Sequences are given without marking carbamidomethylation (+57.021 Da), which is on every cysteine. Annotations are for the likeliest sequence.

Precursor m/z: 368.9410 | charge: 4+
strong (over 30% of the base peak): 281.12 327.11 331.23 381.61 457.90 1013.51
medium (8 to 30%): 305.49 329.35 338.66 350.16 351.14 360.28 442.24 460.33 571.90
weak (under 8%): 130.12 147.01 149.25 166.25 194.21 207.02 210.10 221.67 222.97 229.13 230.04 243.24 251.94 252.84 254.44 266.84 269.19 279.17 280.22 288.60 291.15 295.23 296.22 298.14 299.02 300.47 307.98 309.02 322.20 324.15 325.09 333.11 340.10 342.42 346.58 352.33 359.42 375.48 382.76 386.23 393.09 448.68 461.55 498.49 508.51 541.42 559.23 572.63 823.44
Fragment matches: y1 +K 147.01, y3 +PS 331.23, y3 2+ 166.25, y4 +E 460.33, y5 +V 559.23, y5 2+ 280.22, y6 2+ +C 360.28, b4 2+ 243.24, b8 2+ 457.90, b8 3+ 305.49, b9 +V 1013.51, b9 3+ 338.66, b10 2+ +E 571.90, b10 3+ 381.61, y1-NH3 130.12, y4-H2O 442.24, y6-H2O 2+ 351.14, b6 2+ or a3 329.35
ID: LKDKN[Deamidated]GPCVEPSK [high, 85%]
Elemental formula: C62H105N17O22S
Calculated monoisotopic mass: 1471.7341 Da
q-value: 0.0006
Protein's organism: Nephila pilipes
Precursor neutral mass: 1471.735 Da
Order taken from the database: L1-K4, N5-P7, P11-S12

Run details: Organism: Nephila pilipes. Recorded for this sample: material: dragline silk. The digestion used trypsin. MS instrument: LTQ Orbitrap. Fragment masses are of low resolution, good to about 0.5 m/z.